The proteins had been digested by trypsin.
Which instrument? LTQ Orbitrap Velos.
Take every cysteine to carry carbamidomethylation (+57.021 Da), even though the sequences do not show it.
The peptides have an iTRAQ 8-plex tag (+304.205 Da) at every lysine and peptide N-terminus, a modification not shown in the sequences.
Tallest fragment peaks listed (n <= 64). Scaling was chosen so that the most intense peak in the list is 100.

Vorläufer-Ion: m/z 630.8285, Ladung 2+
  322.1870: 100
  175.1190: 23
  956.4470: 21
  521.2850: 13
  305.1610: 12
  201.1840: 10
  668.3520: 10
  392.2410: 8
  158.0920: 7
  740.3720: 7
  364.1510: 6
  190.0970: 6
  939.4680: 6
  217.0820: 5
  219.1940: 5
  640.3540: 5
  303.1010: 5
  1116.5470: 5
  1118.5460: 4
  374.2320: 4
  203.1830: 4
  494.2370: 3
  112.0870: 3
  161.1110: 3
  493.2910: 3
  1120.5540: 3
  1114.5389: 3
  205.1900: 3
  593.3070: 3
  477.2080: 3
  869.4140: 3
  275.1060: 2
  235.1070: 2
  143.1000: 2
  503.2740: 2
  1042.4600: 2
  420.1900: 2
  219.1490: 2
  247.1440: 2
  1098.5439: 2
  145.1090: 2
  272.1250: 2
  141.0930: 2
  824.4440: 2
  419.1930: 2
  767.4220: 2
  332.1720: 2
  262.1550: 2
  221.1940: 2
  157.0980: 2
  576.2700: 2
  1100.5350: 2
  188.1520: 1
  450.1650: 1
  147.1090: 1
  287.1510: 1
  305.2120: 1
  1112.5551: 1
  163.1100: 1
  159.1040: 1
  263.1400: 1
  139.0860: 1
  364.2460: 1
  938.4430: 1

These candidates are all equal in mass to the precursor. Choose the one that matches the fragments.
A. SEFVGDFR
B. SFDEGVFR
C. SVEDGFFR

Candidate A. The b and y ion matches total 12 for A, 5 for B and 5 for C.

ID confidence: 99%
Interpreted peaks: y2 322.19, y1 175.12, b2 521.29, y2-NH3 305.16, b3 668.35, b1 392.24, y1-NH3 158.09, y6 740.37, b6 939.47, a3 640.35, y4 494.24, imm(R-NH3) 112.09, a2 493.29, y5 593.31, y4-NH3 477.21, y7 869.41, b2-H2O 503.27, y3-NH3 420.19, internal FV-CO 219.15, internal FV 247.14, internal VGD 272.13, b5 824.44, internal FVGD 419.19, b4 767.42, internal VG 157.10, y5-NH3 576.27, cleaved tag 305.21, a1 364.25